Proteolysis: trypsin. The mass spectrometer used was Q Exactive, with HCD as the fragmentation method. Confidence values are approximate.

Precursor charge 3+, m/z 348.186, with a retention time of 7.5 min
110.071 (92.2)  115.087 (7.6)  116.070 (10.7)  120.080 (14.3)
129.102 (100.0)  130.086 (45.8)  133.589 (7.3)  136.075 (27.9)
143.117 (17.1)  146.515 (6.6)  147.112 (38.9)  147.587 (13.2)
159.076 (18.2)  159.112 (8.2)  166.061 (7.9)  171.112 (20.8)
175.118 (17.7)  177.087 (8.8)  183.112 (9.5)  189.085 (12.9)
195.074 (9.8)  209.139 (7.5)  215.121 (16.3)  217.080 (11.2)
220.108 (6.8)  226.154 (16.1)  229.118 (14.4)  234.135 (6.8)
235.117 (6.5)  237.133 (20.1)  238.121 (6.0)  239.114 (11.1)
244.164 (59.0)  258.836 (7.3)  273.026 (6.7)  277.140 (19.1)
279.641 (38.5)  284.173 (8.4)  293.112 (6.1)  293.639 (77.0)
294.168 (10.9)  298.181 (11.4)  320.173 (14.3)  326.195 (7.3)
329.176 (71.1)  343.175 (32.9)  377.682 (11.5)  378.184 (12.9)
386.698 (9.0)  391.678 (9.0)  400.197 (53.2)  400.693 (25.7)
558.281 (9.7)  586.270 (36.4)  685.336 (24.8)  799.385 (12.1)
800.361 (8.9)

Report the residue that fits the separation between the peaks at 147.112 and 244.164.
Delta = 97.052; match: proline (P) (residue mass 97.053).

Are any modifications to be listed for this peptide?
No reportable modification.

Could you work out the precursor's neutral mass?
Take the m/z, subtract 1.00728, multiply what remains by 3, and you get 1041.536 Da.

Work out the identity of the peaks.
147.112 y(1) +K, 244.164 y(2) +P, 294.168 b(2) +HR, 147.587 b(2)^2+, 229.118 b(3)^2+ +Y, 586.270 b(4) +E, 293.639 b(4)^2+, 685.336 b(5) +V, 343.175 b(5)^2+, 799.385 b(6) +N, 400.197 b(6)^2+, 129.102 y(1)-18, 130.086 y(1)-17, 226.154 y(2)-18, 277.140 b(2)-17, 391.678 b(6)-17^2+, 293.112 int YE, 320.173 int RY, 110.071 Imm-H, 136.075 Imm-Y

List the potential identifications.
* HRYEVNPK	0.99

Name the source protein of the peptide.
CTP synthase (DASC09_051670, A0AAV5QSI7, Saccharomycopsis crataegensis), residues 487 to 494.